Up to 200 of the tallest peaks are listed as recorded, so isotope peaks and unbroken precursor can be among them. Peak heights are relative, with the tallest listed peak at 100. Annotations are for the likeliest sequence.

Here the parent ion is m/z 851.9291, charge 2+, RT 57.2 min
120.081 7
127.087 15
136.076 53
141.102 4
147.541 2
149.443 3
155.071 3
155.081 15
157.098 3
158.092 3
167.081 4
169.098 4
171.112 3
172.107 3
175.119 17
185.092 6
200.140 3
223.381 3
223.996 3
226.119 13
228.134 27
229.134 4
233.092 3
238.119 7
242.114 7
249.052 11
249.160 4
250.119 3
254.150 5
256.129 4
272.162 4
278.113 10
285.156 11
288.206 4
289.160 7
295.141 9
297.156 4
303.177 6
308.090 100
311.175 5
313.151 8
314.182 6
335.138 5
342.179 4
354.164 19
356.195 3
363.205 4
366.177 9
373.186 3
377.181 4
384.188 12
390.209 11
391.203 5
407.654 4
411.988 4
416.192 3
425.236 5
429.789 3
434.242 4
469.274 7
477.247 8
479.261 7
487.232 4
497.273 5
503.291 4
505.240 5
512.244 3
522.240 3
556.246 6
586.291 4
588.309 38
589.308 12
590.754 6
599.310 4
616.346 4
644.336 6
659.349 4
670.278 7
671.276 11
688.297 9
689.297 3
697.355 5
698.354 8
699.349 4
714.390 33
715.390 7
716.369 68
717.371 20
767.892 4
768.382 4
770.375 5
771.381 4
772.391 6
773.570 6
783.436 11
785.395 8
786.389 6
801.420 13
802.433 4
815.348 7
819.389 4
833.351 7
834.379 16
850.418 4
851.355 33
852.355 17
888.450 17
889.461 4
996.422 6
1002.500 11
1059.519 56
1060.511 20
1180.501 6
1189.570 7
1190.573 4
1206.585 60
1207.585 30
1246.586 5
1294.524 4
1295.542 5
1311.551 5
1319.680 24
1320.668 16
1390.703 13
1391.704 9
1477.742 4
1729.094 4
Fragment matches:
- 120.08: imm(F)
- 127.09: a(2)
- 155.08: b(2)
- 158.09: y(1)-17
- 175.12: y(1)
- 226.12: b(3)
- 238.12: int(PAS-18)
- 242.11: int(SPG)
- 254.15: int(SAL-18)
- 256.13: int(PAS)
- 272.16: int(SAL)
- 285.16: a(4)
- 289.16: y(2)
- 295.14: b(4)-18
- 313.15: b(4)
- 356.20: a(5)
- 366.18: b(5)-18
- 384.19: b(5)
- 469.27: a(6)
- 479.26: b(6)-18
- 497.27: b(6)
- 503.29: y(4)
- 616.35: a(7)
- 644.34: b(7)
- 697.36: y(7)-17
- 714.39: y(7)
- 715.39: y(7) iso1
- 801.42: y(8)
- 888.45: y(9)
- 889.46: y(9) iso1
- 1002.50: y(10)
- 1059.52: y(11)
- 1189.57: y(12)-17
- 1190.57: y(12)-17 iso1
- 1206.59: y(12)
- 1207.59: y(12) iso1
- 1319.68: y(13)
- 1390.70: y(14)
- 1391.70: y(14) iso1
- 1477.74: y(15)
ID: GPASALFGNSSPGGTINR
Estimated probability: 0.99
PTMs: none; Molecular formula: C72H115N23O25; Monoisotopic mass: 1701.8434 Da; Cleavages seen: 13 of 17; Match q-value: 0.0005; From protein: Ligand-gated channel (GCM10007049_12060, A0A918PTV3); Species: Echinicola pacifica; Observed mass: 1701.844 Da

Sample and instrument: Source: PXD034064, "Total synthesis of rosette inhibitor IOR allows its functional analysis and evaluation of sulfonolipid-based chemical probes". Cleaved with trypsin.